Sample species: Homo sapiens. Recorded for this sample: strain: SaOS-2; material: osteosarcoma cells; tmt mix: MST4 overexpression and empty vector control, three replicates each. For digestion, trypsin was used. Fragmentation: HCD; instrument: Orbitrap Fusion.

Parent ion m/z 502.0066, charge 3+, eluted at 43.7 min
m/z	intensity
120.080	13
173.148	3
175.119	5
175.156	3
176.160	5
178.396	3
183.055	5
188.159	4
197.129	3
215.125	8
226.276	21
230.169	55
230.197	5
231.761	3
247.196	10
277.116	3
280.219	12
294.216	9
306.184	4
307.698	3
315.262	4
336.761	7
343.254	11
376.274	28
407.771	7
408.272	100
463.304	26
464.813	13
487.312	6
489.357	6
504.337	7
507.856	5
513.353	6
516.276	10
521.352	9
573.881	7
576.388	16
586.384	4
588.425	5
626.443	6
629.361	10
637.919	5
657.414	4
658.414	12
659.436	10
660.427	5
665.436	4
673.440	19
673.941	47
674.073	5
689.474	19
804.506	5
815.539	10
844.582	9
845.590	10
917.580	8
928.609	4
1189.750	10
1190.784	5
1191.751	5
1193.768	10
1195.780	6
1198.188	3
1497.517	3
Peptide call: [+229.1629]-K[+229.1629]LDILSK[+229.1629]
Match confidence: moderate
Competing matches: [+229.1629]-K[+229.1629]LDLISK[+229.1629], very weak
Fragment matches, assuming the first: 230.169 cleaved tag; 294.216 b1++; 376.274 y1; 408.272 b3++; 463.304 y2; 464.813 b4++; 521.352 b5++; 576.388 y3; 689.474 y4; 804.506 y5; 815.539 b3; 917.580 y6; 928.609 b4